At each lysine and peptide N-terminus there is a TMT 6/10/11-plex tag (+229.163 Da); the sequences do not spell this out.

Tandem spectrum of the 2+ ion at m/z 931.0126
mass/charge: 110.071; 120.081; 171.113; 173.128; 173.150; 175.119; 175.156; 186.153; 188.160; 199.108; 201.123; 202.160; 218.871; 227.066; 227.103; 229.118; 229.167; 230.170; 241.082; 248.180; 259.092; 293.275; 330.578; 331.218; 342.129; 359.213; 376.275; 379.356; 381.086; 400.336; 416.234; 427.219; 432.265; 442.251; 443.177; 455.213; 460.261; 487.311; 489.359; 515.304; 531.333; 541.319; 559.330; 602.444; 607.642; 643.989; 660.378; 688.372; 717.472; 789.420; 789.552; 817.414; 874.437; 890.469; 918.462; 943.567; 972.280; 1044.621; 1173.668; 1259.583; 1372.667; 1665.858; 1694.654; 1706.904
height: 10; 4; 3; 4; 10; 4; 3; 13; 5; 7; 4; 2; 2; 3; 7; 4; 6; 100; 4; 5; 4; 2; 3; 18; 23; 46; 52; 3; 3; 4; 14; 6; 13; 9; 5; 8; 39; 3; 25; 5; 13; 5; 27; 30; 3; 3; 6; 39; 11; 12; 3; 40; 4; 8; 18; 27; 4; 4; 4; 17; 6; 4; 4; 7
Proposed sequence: ETVEETPEDILK
Match probability: 0.99
Also possible: none close
Mods: only the fixed ones; Chemical formula: C76[13C]8H139N15[15N]2O29; Monoisotopic mass: 1860.0134 Da; Matched intensity: 81%; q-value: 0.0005; Protein's organism: Pisum sativum
Peak annotations: 171.113 = internal-TP-CO; 173.128 = internal-TV-CO; 199.108 = internal-TP; 201.123 = internal-TV; 227.103 = internal-PE; 229.118 = internal-VE; 230.170 = intact tag; 241.082 = internal-EE-H2O; 259.092 = internal-EE; 331.218 = a1+; 342.129 = internal-PED; 359.213 = b1+; 376.275 = y1+; 432.265 = a2+; 442.251 = b2-H2O+; 443.177 = internal-TPED; 455.213 = internal-PEDI; 460.261 = b2+; 489.359 = y2+; 531.333 = a3+; 541.319 = b3-H2O+; 559.330 = b3+; 602.444 = y3+; 660.378 = a4+; 688.372 = b4+; 717.472 = y4+; 789.420 = a5+; 817.414 = b5+; 890.469 = a6+; 918.462 = b6+; 943.567 = y6+; 1044.621 = y7+; 1259.583 = b9+; 1372.667 = b10+

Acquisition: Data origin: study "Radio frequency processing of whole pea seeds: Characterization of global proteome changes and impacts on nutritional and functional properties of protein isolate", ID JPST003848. organism=Lathyrus oleraceus subsp. oleraceus. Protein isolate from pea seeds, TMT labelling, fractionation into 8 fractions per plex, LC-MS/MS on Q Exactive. Conditions of this sample: material: seed protein isolate. Digestion was done with trypsin. Mass spectrometer Q Exactive, fragmentation HCD.